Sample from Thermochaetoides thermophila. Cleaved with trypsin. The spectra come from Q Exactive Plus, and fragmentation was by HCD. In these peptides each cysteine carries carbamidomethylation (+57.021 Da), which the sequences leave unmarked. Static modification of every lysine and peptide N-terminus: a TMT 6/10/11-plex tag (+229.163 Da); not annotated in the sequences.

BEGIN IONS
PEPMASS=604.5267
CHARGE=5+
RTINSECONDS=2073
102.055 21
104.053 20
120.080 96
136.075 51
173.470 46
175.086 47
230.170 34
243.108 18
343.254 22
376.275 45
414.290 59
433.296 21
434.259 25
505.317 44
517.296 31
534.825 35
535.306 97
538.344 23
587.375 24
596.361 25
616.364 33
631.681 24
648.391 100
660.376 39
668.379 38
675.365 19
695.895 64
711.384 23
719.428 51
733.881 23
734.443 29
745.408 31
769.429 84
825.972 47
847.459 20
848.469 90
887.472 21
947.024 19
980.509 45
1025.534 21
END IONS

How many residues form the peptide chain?
The peptide is 20 residues long.

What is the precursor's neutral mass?
M = (m/z − 1.00728) × 5 = 3017.597 Da.

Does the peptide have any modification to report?
No modifications to list.

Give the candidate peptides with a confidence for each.
1) GFTLAEFMNQLFANHKDYGK (confident)

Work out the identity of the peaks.
- 376.275: y1
- 433.296: y2
- 596.361: y3
- 711.384: y4
- 534.825: y5++
- 660.376: y7++
- 695.895: y8++
- 769.429: y9++
- 825.972: y10++
- 947.024: y12++
- 631.681: y12+++
- 675.365: y13+++
- 434.259: b2
- 535.306: b3
- 648.391: b4
- 719.428: b5
- 848.469: b6
- 517.296: b3-H2O
- 243.108: int NQ
- 102.055: imm(E)
- 104.053: imm(M)
- 120.080: imm(F)
- 136.075: imm(Y)
- 230.170: whole tag

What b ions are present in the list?
b2, b3, b4, b5 and b6.

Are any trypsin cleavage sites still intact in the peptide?
1, after K16.